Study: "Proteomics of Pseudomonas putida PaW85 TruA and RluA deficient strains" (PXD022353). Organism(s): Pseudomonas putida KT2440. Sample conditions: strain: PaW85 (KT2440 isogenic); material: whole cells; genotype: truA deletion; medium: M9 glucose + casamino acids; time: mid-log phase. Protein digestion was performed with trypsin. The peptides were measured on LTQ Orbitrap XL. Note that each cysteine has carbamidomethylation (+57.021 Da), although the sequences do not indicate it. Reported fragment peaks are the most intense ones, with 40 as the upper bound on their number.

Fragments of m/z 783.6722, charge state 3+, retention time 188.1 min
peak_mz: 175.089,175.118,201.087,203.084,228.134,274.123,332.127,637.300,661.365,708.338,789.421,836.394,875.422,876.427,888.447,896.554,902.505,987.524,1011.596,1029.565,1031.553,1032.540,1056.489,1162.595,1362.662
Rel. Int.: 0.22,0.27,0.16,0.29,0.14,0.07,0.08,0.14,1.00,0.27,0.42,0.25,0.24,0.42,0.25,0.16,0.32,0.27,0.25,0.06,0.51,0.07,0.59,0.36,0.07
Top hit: MFCEPQEVNSAGYQAFWER
Estimated probability: 90%
Modifications: only the fixed ones
Theoretical neutral mass: 2347.9990 Da
Error: -1.8 ppm
Matched intensity: 22%
Source protein: Methyl-accepting chemotaxis transducer/sensory box protein (PP_0779, Q88PR9)
Precursor neutral mass: 2347.995 Da
Annotation: y1 (175.118), y4 (637.300), y5 (708.338), y6 (836.394), y8 (1056.489)